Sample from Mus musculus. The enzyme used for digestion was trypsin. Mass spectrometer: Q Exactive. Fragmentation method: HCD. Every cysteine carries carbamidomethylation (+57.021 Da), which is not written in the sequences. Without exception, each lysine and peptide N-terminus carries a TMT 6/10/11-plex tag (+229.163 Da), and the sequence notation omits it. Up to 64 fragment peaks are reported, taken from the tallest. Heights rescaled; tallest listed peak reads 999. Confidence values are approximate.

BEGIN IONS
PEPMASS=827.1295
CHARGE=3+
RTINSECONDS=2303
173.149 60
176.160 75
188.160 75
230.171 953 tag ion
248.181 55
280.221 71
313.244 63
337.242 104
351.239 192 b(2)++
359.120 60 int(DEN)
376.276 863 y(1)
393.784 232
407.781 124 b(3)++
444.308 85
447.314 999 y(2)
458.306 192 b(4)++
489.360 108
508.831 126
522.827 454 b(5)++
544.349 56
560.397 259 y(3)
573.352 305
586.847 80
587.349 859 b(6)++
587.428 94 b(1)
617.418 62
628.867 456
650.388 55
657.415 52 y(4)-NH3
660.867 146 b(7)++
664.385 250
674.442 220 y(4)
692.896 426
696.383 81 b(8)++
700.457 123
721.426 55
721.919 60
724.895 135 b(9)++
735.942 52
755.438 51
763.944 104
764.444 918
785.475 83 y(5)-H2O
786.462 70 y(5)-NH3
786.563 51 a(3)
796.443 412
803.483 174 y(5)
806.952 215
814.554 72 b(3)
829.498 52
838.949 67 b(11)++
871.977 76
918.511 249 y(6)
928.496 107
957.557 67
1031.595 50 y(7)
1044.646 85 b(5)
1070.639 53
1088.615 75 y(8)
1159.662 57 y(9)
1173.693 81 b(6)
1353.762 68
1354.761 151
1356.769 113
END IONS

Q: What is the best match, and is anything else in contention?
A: {"KNLTEEM[+15.9949]AGLDENIAK": "99%"}

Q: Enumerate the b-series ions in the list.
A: b1, b2, b3, b4, b5, b6, b7, b8, b9 and b11.